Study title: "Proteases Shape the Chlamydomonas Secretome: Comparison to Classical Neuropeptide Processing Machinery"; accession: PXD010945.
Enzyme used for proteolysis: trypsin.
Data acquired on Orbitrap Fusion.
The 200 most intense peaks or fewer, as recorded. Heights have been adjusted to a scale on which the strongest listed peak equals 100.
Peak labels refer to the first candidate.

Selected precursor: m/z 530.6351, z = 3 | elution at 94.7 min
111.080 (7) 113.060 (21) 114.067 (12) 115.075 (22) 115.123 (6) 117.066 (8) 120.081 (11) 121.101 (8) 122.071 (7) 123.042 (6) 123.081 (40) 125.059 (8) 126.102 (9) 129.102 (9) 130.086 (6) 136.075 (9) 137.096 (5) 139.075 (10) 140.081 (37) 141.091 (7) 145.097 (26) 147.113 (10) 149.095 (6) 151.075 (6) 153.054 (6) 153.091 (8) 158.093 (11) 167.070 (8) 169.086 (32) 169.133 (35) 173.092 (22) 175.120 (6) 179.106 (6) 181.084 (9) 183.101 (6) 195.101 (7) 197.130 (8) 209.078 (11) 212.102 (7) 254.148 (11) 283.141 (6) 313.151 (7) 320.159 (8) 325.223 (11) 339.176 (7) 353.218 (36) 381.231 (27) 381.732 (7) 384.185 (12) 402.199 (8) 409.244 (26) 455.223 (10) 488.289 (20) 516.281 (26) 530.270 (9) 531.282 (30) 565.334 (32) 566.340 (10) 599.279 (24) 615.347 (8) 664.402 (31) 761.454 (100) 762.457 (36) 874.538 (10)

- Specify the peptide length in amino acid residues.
  17 residues long.

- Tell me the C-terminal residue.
  Lysine (K).

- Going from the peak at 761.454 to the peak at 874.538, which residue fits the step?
  A residue mass of 113.084, that of leucine or isoleucine (L/I), matches the observed gap of 113.084.

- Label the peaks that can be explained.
  147.113 y1 +K, 409.244 y3 +YV, 565.334 y5 +GV, 664.402 y6 +V, 761.454 y7 +P, 381.231 y7²⁺, 874.538 y8 +L, 173.092 b2 +TA, 402.199 b5 +ASA, 129.102 y1-H2O, 130.086 y1-NH3, 313.151 b4-H2O, 384.185 b5-H2O, 455.223 b6-H2O, 599.279 b8-H2O, 145.097 a2, 169.133 internal PV-CO, 197.130 internal PV, 254.148 internal PVG, 320.159 internal GVY, 353.218 internal PVGV, 516.281 internal PVGVY, 615.347 internal PVGVYV, 136.075 imm Y, 381.732 y7²⁺ iso1, 566.340 y5 iso1, 762.457 y7 iso1

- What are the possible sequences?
  TAASAAGSVLPVGVYVK (99%)